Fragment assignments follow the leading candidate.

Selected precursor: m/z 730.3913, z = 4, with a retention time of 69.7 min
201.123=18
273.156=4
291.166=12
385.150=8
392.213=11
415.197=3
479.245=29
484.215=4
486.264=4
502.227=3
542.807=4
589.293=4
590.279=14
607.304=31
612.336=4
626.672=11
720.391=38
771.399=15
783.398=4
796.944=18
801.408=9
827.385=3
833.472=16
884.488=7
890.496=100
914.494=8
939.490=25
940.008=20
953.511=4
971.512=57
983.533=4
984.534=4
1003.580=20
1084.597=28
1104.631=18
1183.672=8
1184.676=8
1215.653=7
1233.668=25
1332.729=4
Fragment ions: 291.17 (y3), 392.21 (y4), 479.25 (y5), 607.30 (y6), 720.39 (y7), 833.47 (y8), 890.50 (y9), 1003.58 (y10), 1104.63 (y11), 1233.67 (y12), 1332.73 (y13), 201.12 (b2), 801.41 (b9), 914.49 (b10), 971.51 (b11), 486.26 (b11^2), 1084.60 (b12), 542.81 (b12^2), 1183.67 (b13), 273.16 (y3-H2O), 589.29 (y6-H2O), 590.28 (y6-NH3), 1215.65 (y12-H2O), 783.40 (b9-H2O), 953.51 (b11-H2O), 1184.68 (b13 M+1)
Peptide: SLSGKPSGSLGIVSN(deam)NSVETIGLLQSTSGK
Assignment confidence: 35%
Lower-ranked matches: SLSGKPSGSLGIVSNN(deam)SVETIGLLQSTSGK (30%); SLSGKPSGSLGIVSNNSVETIGLLQSTSGK at M+1 (30%)

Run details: In terms of species, the sample is from Homo sapiens. Conditions of this sample: strain: U2OS; extract: His10-SUMO-2 conjugate purification (denaturing). Cleaved with trypsin. Precursors were fragmented using HCD.